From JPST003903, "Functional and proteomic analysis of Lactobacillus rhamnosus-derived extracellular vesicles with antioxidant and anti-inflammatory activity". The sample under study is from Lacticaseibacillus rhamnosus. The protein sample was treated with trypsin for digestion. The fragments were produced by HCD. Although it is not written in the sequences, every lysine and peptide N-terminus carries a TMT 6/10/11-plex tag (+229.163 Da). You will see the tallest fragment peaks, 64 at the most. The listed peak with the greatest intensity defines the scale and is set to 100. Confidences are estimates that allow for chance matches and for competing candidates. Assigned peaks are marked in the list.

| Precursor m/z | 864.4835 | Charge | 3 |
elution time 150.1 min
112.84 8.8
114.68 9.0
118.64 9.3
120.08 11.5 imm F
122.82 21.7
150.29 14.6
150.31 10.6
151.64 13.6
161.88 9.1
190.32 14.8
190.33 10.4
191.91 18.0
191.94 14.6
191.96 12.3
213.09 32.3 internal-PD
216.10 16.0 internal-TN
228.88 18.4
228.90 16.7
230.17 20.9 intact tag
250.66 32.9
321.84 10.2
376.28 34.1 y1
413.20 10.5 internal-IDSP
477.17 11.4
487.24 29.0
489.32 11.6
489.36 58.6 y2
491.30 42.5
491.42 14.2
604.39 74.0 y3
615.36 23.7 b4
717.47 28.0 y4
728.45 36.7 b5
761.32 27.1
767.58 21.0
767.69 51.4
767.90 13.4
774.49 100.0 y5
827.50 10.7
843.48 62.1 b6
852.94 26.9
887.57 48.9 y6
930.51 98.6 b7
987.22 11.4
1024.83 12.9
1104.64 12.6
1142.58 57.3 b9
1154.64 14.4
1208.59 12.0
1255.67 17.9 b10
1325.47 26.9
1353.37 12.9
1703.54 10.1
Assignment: ALSNIDSPDLSTNFLGIDLK
Confidence in the match: firm
Chemical formula: C110[13C]8H193N25[15N]2O37
Monoisotopic mass: 2590.4260 Da
Mass error: +1.0 ppm
Matched intensity: 54%
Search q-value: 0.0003
Neutral mass: 2590.429 Da
Order not fixed by the main ion series: A1-N4, P8-D9, S11-F14